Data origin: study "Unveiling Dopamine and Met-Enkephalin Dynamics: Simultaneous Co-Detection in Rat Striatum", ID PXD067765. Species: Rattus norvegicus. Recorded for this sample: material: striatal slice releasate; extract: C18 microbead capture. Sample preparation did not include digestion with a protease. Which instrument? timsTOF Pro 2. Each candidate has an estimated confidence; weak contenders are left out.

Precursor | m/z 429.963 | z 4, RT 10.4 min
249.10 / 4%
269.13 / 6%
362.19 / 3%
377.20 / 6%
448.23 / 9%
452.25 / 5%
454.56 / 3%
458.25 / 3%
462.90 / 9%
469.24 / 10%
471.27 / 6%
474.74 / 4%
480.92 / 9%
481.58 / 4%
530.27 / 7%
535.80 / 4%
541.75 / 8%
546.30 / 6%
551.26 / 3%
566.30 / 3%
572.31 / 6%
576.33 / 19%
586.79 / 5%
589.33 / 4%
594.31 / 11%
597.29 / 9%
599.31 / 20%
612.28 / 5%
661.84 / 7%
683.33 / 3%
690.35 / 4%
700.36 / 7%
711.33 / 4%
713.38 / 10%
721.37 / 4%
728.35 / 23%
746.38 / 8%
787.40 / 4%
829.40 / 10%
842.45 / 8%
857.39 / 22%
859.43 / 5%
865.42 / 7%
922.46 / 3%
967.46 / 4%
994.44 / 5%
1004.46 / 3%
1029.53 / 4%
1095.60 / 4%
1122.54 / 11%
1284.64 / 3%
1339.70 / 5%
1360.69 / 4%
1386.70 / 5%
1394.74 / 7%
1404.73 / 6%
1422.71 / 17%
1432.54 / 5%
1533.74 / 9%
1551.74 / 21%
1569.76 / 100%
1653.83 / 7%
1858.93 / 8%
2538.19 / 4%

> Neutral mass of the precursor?
Mass (neutral) 1715.823 Da, computed as (m/z − 1.00728) × 4.

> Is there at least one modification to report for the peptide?
Negative.

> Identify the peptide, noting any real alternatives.
FERLAEEEHKAKTE (99%)

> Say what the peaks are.
377.20 (y3), 448.23 (y4), 480.92 (y12^3), 541.75 (y9-H2O^2), 546.30 (b4), 576.33 (y5), 599.31 (b5-H2O), 661.84 (b11-H2O^2), 713.38 (y6), 728.35 (b6-H2O), 746.38 (b6), 842.45 (y7), 857.39 (b7-H2O), 1004.46 (b8), 1284.64 (y11), 1422.71 (y12-H2O), 1551.74 (b13-H2O), 1569.76 (b13)

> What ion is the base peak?
m/z 1569.76, ion b13, the first 13 residues (FERLAEEEHKAKT), charge 1+.

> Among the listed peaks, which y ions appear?
y3, y4, y5, y6, y7, y11 and y12.